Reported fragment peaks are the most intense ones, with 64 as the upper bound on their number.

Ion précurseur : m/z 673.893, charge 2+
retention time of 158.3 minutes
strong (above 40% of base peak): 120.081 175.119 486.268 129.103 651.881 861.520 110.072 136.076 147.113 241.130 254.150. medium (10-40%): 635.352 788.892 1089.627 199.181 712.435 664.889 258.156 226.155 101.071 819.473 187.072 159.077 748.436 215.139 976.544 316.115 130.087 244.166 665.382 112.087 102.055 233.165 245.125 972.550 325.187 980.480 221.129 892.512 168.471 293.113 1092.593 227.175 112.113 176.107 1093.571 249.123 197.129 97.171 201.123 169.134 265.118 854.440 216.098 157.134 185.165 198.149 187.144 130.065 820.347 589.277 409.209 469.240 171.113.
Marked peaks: 175.12: y1 +R, 635.35: y5, 748.44: y6 +L, 861.52: y7 +I, 976.54: y8 +D, 1089.63: y9 +L, 258.16: b2 +TR, 486.27: b4 +LD, 712.44: b6 +IL, 972.55: b8 +PY, 245.13: y2-17, 241.13: b2-17, 469.24: b4-17, 664.89: parent-18^2, 665.38: parent-17^2, 112.09: R-17 immonium, 136.08: Y immonium
Proposed peptide: TRLDILPYLSR
Chance of being right: 99%
Could also be: none found
Modified residues: none
Molecular formula: C61H103N17O17
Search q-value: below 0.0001
Protein match: RE04053p (Upf2, Q9W3L1)
Protein positions: 557-567
Neutral mass: 1345.771 Da
Order not fixed by the main ion series: T1-R2, P7-Y8, L9-S10

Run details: This one is from Drosophila melanogaster. Sample details: strain: S2R+; material: cells; genotype: control knockdown (lacZ dsRNA). The protease here was trypsin. MS2 spectra: HCD, acquired on Q Exactive Plus.